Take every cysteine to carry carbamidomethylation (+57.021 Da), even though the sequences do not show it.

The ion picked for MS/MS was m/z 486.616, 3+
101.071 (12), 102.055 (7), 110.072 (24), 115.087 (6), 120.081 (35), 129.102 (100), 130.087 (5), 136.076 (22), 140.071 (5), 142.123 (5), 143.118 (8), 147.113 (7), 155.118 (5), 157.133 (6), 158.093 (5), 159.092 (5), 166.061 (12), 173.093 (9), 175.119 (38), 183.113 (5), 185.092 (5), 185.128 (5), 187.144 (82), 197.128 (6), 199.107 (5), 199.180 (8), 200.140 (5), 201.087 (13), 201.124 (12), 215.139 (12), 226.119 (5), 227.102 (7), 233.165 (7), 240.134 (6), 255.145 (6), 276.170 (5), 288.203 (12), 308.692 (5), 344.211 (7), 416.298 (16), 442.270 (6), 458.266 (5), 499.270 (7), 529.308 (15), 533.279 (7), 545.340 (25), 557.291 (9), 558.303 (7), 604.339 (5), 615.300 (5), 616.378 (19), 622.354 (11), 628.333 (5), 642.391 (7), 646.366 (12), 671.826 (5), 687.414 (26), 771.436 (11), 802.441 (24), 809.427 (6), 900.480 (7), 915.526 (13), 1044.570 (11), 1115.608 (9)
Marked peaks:
- 175.12: y1 +R
- 288.20: y2 +L
- 416.30: y3 +K
- 545.34: y4 +E
- 616.38: y5 +A
- 308.69: y5++
- 687.41: y6 +A
- 344.21: y6++
- 802.44: y7 +D
- 915.53: y8 +L
- 458.27: y8++
- 1044.57: y9 +E
- 1115.61: y10 +A
- 558.30: y10++
- 622.35: y11++ +K
- 215.14: b2 +TI
- 158.09: y1-NH3
- 200.14: y3-NH3++
- 197.13: b2-H2O
- 187.14: a2
- 173.09: int AE-CO
- 201.09: int AE
- 102.06: imm. E
Peptide call: TIKAELDAAEKLR (confident, 99%)
Modified residues: none; Formula: C63H112N18O21; From protein: Aspartyl/asparaginyl beta-hydroxylase (ASPH, Q12797); Location: 340-352; Taxon: Homo sapiens; Measured neutral mass: 1456.826 Da; Stretches of unproven order: T1-I2

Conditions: Taxonomy: Homo sapiens. Conditions of this sample: material: primary fibroblasts; treatment: interleukin 1-beta; extract: cytoplasmic fraction; method: Q Exactive, data-dependent, label-free. Protease used: trypsin. Tandem mass spectra were obtained by HCD.